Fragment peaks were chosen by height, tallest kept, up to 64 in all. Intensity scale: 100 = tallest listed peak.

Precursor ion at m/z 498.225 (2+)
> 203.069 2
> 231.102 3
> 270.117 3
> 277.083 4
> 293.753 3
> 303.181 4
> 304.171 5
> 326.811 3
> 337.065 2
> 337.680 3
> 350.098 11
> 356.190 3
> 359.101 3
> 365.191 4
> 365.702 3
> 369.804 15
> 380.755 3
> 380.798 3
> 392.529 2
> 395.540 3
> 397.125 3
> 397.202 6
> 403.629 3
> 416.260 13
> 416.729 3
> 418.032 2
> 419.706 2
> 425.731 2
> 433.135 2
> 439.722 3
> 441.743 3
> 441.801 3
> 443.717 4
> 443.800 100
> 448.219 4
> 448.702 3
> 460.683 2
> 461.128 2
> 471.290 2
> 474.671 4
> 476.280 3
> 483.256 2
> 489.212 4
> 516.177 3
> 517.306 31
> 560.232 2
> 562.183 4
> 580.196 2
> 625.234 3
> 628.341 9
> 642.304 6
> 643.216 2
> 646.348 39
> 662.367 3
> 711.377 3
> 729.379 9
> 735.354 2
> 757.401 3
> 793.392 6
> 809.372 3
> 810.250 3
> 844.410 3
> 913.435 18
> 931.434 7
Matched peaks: 203.069 [b2], 303.181 [y2], 350.098 [b3], 397.202 [y6(2+)], 416.260 [y3], 461.128 [b4-H2O], 489.212 [prec-H2O(2+)], 517.306 [y4], 562.183 [b5-H2O], 580.196 [b5], 628.341 [y5-H2O], 646.348 [y5], 793.392 [y6]
Peptide call: SDM(ox)ETLQR (99%)
Modified residues: oxidation on M3
Calculated monoisotopic mass: 994.4390 Da
Intensity explained: 32%
Organism: Bos taurus
Neutral mass: 994.435 Da

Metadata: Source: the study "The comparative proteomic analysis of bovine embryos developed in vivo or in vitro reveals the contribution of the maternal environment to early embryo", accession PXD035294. The sample was obtained from Bos taurus. Sample details: material: pool of 4 embryos; time: blastocyst. Enzymatic digestion was performed using trypsin. Spectra from timsTOF.